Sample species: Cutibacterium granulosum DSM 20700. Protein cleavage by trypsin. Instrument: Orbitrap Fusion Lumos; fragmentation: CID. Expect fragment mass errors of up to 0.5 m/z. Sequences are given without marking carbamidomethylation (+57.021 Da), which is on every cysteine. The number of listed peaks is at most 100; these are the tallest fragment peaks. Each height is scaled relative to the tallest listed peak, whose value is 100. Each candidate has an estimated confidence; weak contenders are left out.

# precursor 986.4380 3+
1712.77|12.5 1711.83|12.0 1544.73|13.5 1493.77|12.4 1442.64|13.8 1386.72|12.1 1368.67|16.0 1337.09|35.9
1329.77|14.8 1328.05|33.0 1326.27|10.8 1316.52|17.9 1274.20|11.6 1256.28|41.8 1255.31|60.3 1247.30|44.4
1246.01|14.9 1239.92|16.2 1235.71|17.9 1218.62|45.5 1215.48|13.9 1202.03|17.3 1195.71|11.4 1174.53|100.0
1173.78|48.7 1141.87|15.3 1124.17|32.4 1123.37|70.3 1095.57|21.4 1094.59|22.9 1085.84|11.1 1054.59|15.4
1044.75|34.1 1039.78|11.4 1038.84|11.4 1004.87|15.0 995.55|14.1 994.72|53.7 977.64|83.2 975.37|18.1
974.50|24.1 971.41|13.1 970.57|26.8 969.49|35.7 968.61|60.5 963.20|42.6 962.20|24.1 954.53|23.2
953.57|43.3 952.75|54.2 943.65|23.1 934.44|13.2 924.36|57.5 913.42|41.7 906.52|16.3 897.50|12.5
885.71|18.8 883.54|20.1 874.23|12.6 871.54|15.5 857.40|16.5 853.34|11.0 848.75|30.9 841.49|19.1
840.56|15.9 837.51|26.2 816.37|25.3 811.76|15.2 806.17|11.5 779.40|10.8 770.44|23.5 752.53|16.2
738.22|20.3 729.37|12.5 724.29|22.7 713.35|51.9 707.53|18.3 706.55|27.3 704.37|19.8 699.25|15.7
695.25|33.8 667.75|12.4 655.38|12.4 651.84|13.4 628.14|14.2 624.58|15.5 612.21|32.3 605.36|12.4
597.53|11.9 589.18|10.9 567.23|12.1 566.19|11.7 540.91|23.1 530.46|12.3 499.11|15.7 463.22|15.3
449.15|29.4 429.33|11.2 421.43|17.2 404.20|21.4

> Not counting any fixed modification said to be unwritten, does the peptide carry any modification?
Reportable modification: yes; oxidation on M13.

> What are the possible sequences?
1. GLDYYTGTVYETM(+15.99)LSGHESMGSVSSGGR, probability 99%

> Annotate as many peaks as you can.
463.22 is y5 | 924.36 is y10 | 667.75 is y14++ | 724.29 is y15++ | 848.75 is y17++ | 566.19 is y17+++ | 994.72 is y19++ | 1094.59 is y21++ | 1123.37 is y22++ | 1173.78 is y23++ | 1255.31 is y24++ | 449.15 is b4 | 612.21 is b5 | 713.35 is b6 | 952.75 is b17++ | 1316.52 is y14-H2O | 695.25 is b6-H2O | 853.34 is b8-H2O